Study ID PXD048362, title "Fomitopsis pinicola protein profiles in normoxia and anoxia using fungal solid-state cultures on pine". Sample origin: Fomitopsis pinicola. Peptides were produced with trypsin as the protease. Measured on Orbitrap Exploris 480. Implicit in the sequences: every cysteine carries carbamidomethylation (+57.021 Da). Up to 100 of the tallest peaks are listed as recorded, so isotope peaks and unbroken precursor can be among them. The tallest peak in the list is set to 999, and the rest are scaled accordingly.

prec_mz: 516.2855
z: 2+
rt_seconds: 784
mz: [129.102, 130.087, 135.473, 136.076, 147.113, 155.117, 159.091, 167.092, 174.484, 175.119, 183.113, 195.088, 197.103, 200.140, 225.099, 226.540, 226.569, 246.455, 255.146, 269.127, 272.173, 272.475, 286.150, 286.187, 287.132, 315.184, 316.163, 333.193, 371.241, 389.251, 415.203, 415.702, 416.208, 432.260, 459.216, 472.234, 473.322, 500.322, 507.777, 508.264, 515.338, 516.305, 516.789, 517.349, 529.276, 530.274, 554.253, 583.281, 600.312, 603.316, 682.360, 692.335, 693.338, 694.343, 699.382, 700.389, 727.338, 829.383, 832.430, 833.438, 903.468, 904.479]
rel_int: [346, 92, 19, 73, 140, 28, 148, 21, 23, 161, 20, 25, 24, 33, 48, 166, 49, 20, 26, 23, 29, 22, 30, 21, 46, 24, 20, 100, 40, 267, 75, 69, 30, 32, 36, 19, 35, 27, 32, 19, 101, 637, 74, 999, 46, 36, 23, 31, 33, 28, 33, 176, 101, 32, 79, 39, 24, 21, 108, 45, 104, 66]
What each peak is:
147.113  y1
333.193  y2
432.260  y3
832.430  y7
903.468  y8
200.140  b2
600.312  b6
699.382  b7
129.102  y1-H2O
130.087  y1-NH3
315.184  y2-H2O
316.163  y2-NH3
183.113  b2-NH3
583.281  b6-NH3
682.360  b7-NH3
507.777  p-NH3++
159.091  imm W
700.389  b7 M+1
833.438  y7 M+1
Ranked matches:
1. KAGNTQVWK	0.99
Mods: none
Chemical formula: C46H74N14O13
Theoretical neutral mass: 1030.5560 Da
Mass error: +0.5 ppm
Backbone bonds with an ion: 5 of 8
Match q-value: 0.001